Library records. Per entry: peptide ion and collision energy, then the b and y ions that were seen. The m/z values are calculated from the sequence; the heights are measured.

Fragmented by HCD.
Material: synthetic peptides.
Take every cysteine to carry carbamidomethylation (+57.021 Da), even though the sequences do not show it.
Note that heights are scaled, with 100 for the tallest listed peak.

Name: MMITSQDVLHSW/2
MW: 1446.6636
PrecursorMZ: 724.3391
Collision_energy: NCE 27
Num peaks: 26
205.097 6 y1
263.088 100 b2
292.129 8 y2
376.172 21 b3
429.188 25 y3
442.717 1 y7^2
477.220 12 b4
486.233 3 y8^2
536.757 3 y9^2
542.272 12 y4
564.252 1 b5
593.299 12 y10^2
622.294 1 b11^2
641.341 9 y5
658.819 2 y11^2
692.311 1 b6
756.367 15 y6
807.338 3 b7
884.426 11 y7
906.406 1 b8
971.458 48 y8
1019.490 1 b9
1072.506 89 y9
1156.549 3 b10
1185.590 49 y10
1316.630 6 y11

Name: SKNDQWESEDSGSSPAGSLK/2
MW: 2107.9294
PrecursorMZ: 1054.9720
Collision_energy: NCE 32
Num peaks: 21
147.113 18 y1
216.134 25 b2
260.197 11 y2
330.177 14 b3
347.229 15 y3
404.250 34 y4
445.204 27 b4
475.287 7 y5
572.340 100 y6
659.372 22 y7
746.404 10 y8
759.342 11 b6
803.426 24 y9
888.385 16 b7
890.458 43 y10
1005.485 31 y11
1134.527 15 y12
1219.486 10 b10
1221.559 65 y13
1350.602 38 y14
1536.681 30 y15

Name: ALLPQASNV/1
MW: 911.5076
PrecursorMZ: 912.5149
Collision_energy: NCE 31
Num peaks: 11
185.128 8 b2
232.129 3 y2
298.213 5 b3
390.198 6 y4
395.265 2 b4
518.257 3 y5
523.324 3 b5
594.361 6 b6
615.310 100 y6
681.393 3 b7
728.394 12 y7

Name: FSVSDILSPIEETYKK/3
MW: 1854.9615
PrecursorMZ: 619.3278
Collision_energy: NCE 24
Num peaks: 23
147.113 2 y1
235.108 38 b2
334.176 1 b3
421.208 3 b4
438.271 1 y3
504.274 23 y8^2
536.235 3 b5
539.319 2 y4
547.790 19 y9^2
604.332 16 y10^2
649.319 4 b6
660.874 15 y11^2
668.361 3 y5
718.388 22 y12^2
761.904 100 y13^2
762.403 83 b7
797.404 6 y6
811.438 90 y14^2
854.954 59 y15^2
910.488 3 y7
1007.541 22 y8
1094.573 18 y9
1207.657 8 y10

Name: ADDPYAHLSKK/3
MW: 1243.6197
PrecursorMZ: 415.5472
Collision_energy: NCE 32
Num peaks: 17
147.113 20 y1
187.071 38 b2
275.208 8 y2
302.098 8 b3
306.695 5 y5^2
342.214 4 y6^2
362.240 16 y3
423.745 12 y7^2
472.272 100 y8^2
475.324 16 y4
529.785 9 y9^2
562.214 1 b5
587.299 5 y10^2
612.383 25 y5
683.420 47 y6
846.483 34 y7
943.536 11 y8

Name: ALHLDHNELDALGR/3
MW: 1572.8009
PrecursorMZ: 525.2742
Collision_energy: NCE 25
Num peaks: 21
185.128 19 b2
232.140 11 y2
322.187 19 b3
345.224 9 y3
401.204 22 b7^2
416.262 27 y4
465.725 100 b8^2
512.762 8 y9^2
522.267 25 b9^2
531.289 76 y5
550.298 7 b5
570.276 15 y10^2
579.781 36 b10^2
615.299 9 b11^2
626.818 54 y11^2
644.373 52 y6
687.357 16 b6
695.347 74 y12^2
773.415 14 y7
887.458 10 y8
930.443 10 b8

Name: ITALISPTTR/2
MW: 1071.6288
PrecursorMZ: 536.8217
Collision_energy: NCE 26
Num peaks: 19
175.119 2 y1
215.139 34 b2
276.167 1 y2
281.153 1 y5^2
286.176 28 b3
337.695 2 y6^2
377.214 1 y3
394.237 3 y7^2
399.260 41 b4
429.756 4 y8^2
474.267 26 y4
480.280 4 y9^2
512.344 10 b5
561.299 100 y5
599.376 2 b6
674.383 89 y6
787.467 32 y7
858.504 70 y8
959.552 14 y9

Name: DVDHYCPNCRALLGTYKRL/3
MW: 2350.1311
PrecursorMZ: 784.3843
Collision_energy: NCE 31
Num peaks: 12
215.103 7 b2
467.188 27 b4
630.252 13 b5
659.259 4 b10^2
737.430 12 y6
781.435 47 y13^2
790.282 9 b6
850.515 5 y7
861.451 82 y14^2
942.982 100 y15^2
1011.512 19 y16^2
1069.025 15 y17^2